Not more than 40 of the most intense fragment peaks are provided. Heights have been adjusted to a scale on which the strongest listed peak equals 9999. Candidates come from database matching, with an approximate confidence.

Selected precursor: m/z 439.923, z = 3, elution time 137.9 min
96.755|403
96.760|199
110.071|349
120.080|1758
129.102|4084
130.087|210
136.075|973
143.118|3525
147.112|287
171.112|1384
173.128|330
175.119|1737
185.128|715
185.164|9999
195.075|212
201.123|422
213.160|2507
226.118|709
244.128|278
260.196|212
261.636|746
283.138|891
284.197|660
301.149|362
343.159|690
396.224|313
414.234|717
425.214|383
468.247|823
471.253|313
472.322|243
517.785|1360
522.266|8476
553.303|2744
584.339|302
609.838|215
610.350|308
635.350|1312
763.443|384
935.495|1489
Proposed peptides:
* VIAVGDKIPSYR [0.99]
PTMs: none | Molecular formula: C60H100N16O17 | Calculated mass: 1316.7452 Da | Matched intensity: 78% | Bond coverage: 9 of 11 | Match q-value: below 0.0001 | Precursor neutral mass: 1316.747 Da | Order not shown by the fragments: G5-D6, S10-Y11
Labelled peaks:
immonium Y: 136.08
int(AV-CO): 143.12
int(AV): 171.11
y1+: 175.12
int(IA): 185.13
a2+: 185.16
b2+: 213.16
int(DK): 244.13
y4++: 261.64
b3+: 284.20
int(GDK): 301.15
int(AVGD): 343.16
int(GDKI): 414.23
y3+: 425.21
y8++: 468.25
y9++: 517.79
y4+: 522.27
y10++: 553.30
y11++: 609.84
y5+: 635.35
y6+: 763.44
y8+: 935.50

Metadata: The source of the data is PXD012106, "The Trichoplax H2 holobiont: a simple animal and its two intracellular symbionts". Species: Trichoplax sp. H2. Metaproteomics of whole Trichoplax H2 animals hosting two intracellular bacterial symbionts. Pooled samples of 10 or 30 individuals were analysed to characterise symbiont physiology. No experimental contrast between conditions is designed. Sample details: material: whole animals. Peptides were produced with trypsin as the protease. The fragmentation method was HCD, and the measurements were made on Q Exactive.